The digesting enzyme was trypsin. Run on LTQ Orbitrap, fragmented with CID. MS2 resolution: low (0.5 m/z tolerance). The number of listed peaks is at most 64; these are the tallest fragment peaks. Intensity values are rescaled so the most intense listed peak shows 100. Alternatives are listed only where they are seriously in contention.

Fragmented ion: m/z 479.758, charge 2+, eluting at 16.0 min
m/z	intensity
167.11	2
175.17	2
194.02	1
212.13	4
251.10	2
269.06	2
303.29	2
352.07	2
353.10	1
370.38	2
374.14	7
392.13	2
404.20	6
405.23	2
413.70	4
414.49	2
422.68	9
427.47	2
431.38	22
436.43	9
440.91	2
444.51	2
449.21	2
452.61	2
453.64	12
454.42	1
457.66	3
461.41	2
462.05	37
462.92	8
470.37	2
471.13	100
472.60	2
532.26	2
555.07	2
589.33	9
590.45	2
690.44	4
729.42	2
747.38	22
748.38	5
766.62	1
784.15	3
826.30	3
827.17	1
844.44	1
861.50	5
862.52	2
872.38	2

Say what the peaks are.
{"175.17": "y1+ +R", "303.29": "y2+ +Q", "404.20": "y3+ +T", "532.26": "y4+ +K", "589.33": "y5+ +G", "690.44": "y6+ +T", "747.38": "y7+ +G", "374.14": "y7++", "861.50": "y8+ +N", "431.38": "y8++", "212.13": "b2+ +PN", "251.10": "b3-H2O+", "422.68": "y8-H2O++ or y8-NH3++", "471.13": "precursor-H2O++", "590.45": "y5+ isotope", "748.38": "y7+ isotope", "862.52": "y8+ isotope"}

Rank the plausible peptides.
- PNGTGKTQR, probability 99%

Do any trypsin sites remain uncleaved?
1, on the C-terminal side of K6.

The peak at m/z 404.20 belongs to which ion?
m/z 404.20 represents y3+, namely the last 3 residues (TQR), charge 1+.

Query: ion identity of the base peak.
Ion precursor-H2O++ is the peak at m/z 471.13: the whole peptide after loss of water.

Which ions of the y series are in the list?
y1, y2, y3, y4, y5, y6, y7 and y8.